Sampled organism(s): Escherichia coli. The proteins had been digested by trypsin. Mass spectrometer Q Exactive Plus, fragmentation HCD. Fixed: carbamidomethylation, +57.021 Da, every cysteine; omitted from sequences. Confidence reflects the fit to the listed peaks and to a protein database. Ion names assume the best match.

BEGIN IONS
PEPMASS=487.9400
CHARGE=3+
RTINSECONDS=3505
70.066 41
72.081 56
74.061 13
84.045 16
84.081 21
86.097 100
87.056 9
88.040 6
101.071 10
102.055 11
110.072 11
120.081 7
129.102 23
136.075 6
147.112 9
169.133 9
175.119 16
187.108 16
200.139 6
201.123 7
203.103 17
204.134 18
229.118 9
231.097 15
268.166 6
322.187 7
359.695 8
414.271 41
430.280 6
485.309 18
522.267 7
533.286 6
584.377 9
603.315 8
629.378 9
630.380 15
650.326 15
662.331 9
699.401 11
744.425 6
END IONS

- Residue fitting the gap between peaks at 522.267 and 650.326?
  The gap equals 128.059 and corresponds to glutamine (Q), which has a residue mass of 128.059.

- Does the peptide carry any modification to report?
  Modifications to report: none.

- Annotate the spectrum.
  147.112 → y1
74.061 → y1++
204.134 → y2
414.271 → y4
485.309 → y5
584.377 → y6
699.401 → y7
322.187 → b3
522.267 → b5
650.326 → b6
129.102 → y1-H2O
187.108 → y2-NH3
201.123 → LD-CO internal
229.118 → LD internal
268.166 → VAP internal
70.066 → immonium P
72.081 → immonium V
84.045 → immonium E-H2O
84.081 → immonium K-NH3
86.097 → immonium L/I
88.040 → immonium D
101.071 → immonium Q
102.055 → immonium E
110.072 → immonium H

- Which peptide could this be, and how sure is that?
  * LAHEAQLDVAPLGK: confident

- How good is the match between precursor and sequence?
  The mass error is -0.4 ppm, as the calculated m/z is 487.9402.